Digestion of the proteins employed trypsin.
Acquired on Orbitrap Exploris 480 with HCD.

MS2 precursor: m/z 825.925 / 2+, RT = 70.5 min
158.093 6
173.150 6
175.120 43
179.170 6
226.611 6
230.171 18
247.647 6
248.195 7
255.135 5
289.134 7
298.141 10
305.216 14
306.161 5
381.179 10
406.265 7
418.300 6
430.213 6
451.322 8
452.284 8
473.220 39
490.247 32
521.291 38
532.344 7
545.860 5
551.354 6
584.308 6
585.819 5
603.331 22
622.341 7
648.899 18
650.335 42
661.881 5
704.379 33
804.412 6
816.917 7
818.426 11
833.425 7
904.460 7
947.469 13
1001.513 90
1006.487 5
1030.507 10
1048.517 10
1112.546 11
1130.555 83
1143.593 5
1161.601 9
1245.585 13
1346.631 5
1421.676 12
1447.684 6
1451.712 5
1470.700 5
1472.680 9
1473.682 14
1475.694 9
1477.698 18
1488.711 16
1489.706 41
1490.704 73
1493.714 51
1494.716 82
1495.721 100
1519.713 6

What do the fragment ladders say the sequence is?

Precursor m/z = 825.925, charge = 2+, neutral mass = 1649.835 Da.

Take water plus a proton (19.018) as the start and read the y series from the C-terminus:
y1 175.120: +156.102 = R
y2 306.161: +131.041 = M
y4 490.247: +184.086 = a gap that fits P + S (order open)
y5 603.331: +113.084 = L/I
y6 704.379: +101.048 = T
y7 833.425: +129.046 = E
y8 904.460: +71.035 = A
y9 1001.513: +97.053 = P
y10 1130.555: +129.042 = E
y11 1245.585: +115.030 = D
Last y -> MH+ (whole peptide): 405.26 = T with the terminal +304.21

Stepping through the b ions from the N-terminus, beginning from a proton (1.007):
b1 406.265: +405.258 = T with the terminal +304.21
b2 521.291: +115.026 = D
b3 650.335: +129.044 = E
b5 818.426: +168.091 = a gap that fits A + P (order open)
b6 947.469: +129.043 = E
b7 1048.517: +101.048 = T
b8 1161.601: +113.084 = L/I

Sequence with mass gaps: (tmtpro)-TDEPAETL(184.086 Da)MR. Leu and Ile weigh the same, so both are written L.

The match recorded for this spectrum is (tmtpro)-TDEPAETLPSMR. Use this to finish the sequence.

The gap of 184.086 is PS, calculated 184.085.
Total: 1649.826 Da calculated, 1649.835 Da from the precursor.

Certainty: 0.99
Explained peaks: 158.09 (y1-NH3) | 175.12 (y1) | 289.13 (y2-NH3) | 298.14 (internal EPA) | 305.22 (intact tag) | 306.16 (y2) | 406.27 (b1) | 473.22 (y4-NH3) | 490.25 (y4) | 521.29 (b2) | 603.33 (y5) | 622.34 (a3) | 650.34 (b3) | 704.38 (y6) | 816.92 (parent-H2O++) | 818.43 (b5) | 833.43 (y7) | 904.46 (y8) | 947.47 (b6) | 1001.51 (y9) | 1030.51 (b7-H2O) | 1048.52 (b7) | 1112.55 (y10-H2O) | 1130.56 (y10) | 1143.59 (b8-H2O) | 1161.60 (b8) | 1245.59 (y11)